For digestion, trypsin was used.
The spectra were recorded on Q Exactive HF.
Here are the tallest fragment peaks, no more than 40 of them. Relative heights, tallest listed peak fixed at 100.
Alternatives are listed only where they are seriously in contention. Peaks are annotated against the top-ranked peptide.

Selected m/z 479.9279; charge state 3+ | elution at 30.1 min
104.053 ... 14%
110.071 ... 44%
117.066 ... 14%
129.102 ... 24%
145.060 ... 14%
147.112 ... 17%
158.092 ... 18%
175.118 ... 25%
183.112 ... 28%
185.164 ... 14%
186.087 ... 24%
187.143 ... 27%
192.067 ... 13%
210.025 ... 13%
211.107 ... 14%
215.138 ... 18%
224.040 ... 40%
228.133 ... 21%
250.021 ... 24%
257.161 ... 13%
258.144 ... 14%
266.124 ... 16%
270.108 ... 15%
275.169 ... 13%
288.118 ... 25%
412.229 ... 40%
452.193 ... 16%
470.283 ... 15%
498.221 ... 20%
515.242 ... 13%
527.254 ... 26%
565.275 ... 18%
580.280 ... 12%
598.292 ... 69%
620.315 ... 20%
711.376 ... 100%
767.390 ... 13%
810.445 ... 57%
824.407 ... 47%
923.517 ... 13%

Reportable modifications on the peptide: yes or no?
No reportable modification.

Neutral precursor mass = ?
With 1.00728 as the proton mass, (m/z − 1.00728) × 3 = 1436.762 Da.

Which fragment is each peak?
147.112 (y1+ +K); 275.169 (y2+ +Q); 412.229 (y3+ +H); 527.254 (y4+ +D); 598.292 (y5+ +A); 711.376 (y6+ +I); 810.445 (y7+ +V); 228.133 (b2+ +LN); 515.242 (b5+ +ADT); 129.102 (y1-H2O+); 257.161 (y2-H2O+); 258.144 (y2-NH3+); 580.280 (y5-H2O+); 211.107 (b2-NH3+); 498.221 (b5-NH3+); 158.092 (internal NA-CO); 186.087 (internal NA); 187.143 (internal TL-CO); 215.138 (internal TL); 266.124 (internal HQ); 270.108 (internal ADT-H2O); 288.118 (internal ADT); 110.071 (Imm-H)

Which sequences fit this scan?
1. LNADTLVIADHQK (prob. 99%)

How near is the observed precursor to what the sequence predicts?
Calc. m/z 479.9281, error -0.3 ppm.

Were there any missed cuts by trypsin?
No, none.

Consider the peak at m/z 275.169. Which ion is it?
The identity of the m/z 275.169 peak is y2+: the last 2 residues (QK), charge 1+.

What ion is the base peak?
m/z 711.376 corresponds to y6+, i.e. the last 6 residues (IADHQK), charge 1+.